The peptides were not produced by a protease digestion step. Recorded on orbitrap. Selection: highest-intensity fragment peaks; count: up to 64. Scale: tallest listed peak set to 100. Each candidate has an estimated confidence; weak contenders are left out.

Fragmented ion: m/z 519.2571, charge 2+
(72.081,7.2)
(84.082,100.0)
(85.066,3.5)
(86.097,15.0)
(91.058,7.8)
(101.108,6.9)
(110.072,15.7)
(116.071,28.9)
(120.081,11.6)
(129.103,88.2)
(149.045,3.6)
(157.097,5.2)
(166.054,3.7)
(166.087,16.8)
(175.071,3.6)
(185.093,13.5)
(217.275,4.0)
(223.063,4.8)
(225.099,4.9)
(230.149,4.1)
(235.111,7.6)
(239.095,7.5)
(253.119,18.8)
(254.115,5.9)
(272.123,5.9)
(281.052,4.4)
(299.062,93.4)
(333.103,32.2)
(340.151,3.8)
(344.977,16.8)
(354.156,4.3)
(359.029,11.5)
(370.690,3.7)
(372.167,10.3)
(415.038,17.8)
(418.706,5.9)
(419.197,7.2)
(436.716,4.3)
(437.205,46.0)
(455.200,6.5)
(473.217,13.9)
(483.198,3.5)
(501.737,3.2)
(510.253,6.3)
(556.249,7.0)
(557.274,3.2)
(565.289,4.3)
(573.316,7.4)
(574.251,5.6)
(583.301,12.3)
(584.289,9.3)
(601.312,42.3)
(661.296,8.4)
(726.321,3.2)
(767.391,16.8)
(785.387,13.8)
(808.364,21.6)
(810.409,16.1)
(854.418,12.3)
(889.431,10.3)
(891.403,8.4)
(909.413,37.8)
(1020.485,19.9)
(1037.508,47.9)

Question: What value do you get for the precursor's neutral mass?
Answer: 1036.500 Da; that is (m/z − 1.00728) times 2.

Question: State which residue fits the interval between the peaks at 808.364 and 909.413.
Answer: A gap of 101.049 fits threonine (T), residue mass 101.048.

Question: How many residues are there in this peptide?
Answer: 9 residues long.

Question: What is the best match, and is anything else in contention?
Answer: KTFSHPSSF, probability 0.99

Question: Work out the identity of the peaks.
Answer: Imm-K-NH3 84.082; p 1037.508; y4 437.205; b5 601.312; y8 909.413; y7 808.364; y2 253.119; y1 166.087; b7-H2O 767.391; Imm-H 110.072; int. TFSH 473.217; b7 785.387; b8-H2O 854.418; b5-H2O 583.301; Imm-F 120.081; int. FSH 372.167; b5-NH3 584.289; y8-H2O 891.403; y6 661.296; y2-H2O 235.111; a5 573.316; y4-H2O 419.197; y5-H2O 556.249; a1 101.108; p-H2O^2 510.253; int. PSS-H2O 254.115; int. PSS 272.123; int. FSH-H2O 354.156; b8^2 436.716; b2 230.149; y3 340.151

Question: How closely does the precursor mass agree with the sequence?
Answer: Calc. m/z 519.2562, error +1.8 ppm.

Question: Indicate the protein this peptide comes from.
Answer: Zinc finger protein 709 (ZNF709, Q8N972), residues 231 to 239.

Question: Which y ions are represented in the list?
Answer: y1, y2, y3, y4, y6, y7 and y8.

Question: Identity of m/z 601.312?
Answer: The ion b5 gives the peak at m/z 601.312; it corresponds to the first 5 residues (KTFSH), charge 1+.